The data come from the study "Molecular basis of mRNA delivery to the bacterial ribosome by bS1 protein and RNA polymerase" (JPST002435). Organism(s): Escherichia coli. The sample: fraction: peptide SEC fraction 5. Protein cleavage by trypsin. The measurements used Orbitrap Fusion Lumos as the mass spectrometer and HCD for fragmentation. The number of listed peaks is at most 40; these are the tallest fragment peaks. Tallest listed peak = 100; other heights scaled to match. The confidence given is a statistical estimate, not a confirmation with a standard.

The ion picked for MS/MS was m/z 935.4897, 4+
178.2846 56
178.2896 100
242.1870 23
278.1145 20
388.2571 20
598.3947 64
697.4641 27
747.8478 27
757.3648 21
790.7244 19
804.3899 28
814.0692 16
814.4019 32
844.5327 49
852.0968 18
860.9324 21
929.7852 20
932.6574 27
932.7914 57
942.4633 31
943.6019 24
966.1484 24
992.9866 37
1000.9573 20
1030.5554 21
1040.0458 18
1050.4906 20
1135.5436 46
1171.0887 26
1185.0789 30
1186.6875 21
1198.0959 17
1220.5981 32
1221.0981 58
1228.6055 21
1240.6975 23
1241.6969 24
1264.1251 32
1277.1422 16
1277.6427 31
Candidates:
1. EDAIYHSTYTGRPPDEPAVLGVALNEVFVPILQK (confidence 90%)
Mods: none; Theoretical neutral mass: 3737.9305 Da; Precursor error: -0.2 ppm; Share of listed intensity explained: 48%; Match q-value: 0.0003; Protein's organism: Escherichia coli; Neutral mass: 3737.930 Da
Identified fragments:
  388.2571 y_3
  598.3947 y_5
  697.4641 y_6
  844.5327 y_7
  943.6019 y_8
  1186.6875 y_10
  1000.9573 b_18^2
  1050.4906 b_19^2
  1135.5436 b_21^2
  757.3648 b_21^3
  1185.0789 b_22^2
  1220.5981 b_23^2
  814.0692 b_23^3
  1277.1422 b_24^2
  932.7914 b_26^3
  814.4019 b_23^3 M+1
  1221.0981 b_23^2 M+1
  1277.6427 b_24^2 M+1